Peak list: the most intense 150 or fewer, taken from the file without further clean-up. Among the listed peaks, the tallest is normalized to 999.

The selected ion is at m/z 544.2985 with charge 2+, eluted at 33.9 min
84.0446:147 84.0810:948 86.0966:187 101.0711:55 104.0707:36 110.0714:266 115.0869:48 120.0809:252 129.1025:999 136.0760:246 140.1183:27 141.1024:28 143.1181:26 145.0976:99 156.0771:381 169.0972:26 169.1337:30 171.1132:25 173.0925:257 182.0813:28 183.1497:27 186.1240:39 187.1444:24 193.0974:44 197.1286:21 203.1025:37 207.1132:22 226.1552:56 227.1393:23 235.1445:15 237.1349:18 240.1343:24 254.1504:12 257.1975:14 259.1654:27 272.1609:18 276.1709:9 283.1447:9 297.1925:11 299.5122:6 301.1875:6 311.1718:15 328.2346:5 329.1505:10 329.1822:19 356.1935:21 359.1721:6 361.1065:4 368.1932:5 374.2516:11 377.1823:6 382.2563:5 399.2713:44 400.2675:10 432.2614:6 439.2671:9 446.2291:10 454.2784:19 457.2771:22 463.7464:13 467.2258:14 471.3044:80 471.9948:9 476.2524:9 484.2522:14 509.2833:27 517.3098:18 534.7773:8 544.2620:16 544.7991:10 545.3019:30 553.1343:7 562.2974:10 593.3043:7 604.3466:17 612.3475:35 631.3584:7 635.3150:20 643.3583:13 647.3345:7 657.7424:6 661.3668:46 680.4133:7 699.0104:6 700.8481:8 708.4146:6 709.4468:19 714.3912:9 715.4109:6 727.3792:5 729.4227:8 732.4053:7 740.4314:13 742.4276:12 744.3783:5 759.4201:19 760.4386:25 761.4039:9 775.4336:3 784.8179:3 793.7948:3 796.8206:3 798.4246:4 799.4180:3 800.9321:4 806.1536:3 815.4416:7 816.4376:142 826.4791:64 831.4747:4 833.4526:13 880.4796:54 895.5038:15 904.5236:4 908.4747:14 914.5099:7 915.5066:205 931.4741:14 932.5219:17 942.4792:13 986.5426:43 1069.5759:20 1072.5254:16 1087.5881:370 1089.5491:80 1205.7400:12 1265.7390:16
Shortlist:
1. TAVGFKQTVH - 99%
Mods: none | Calculated monoisotopic mass: 1086.5822 Da | Intensity explained: 53% | Bonds covered: 9 of 9 | Source protein: 26S proteasome non-ATPase regulatory subunit 3 (PSMD3, O43242) | Position in protein: 320-329 | Measured neutral mass: 1086.582 Da
Identified fragments: 84.0810 imm(K-NH3); 156.0771 y(1); 1087.5881 parent; 110.0714 imm(H); 173.0925 b(2); 120.0809 imm(F); 915.5066 y(8); 84.0446 imm(Q-NH3); 816.4376 y(7); 145.0976 a(2); 101.0711 imm(Q); 986.5426 y(9); 612.3475 y(5); 457.2771 int(KQTV); 356.1935 y(3); 759.4201 y(6); 329.1822 b(4); 272.1609 b(3); 237.1349 y(2)-H2O; 932.5219 b(9); 604.3466 b(6); 311.1718 b(4)-H2O; 467.2258 y(4)-NH3; 484.2522 y(4); 833.4526 b(8); 254.1504 b(3)-H2O; 714.3912 b(7)-H2O; 476.2524 b(5); 732.4053 b(7); 914.5099 b(9)-H2O; 815.4416 b(8)-H2O; 432.2614 int(VGFK); 301.1875 a(4); 798.4246 y(7)-H2O; 904.5236 a(9); 799.4180 y(7)-NH3

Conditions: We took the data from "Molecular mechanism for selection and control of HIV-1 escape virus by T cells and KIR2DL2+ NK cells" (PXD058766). Species listed for the study: Homo sapiens and Human immunodeficiency virus 1. The sample: strain: CD4.221-C*12:02; material: B lymphoblastoid cells; treatment: HIV-1 NL4-3 PolV472A infection; genotype: virus Pol V472A mutant; time: 3 days post infection; extract: HLA class I peptides (W6/32 immunoprecipitation); fraction: even fraction pool. No enzymatic digestion preceded the measurement of these peptides. Acquired on Q Exactive HF.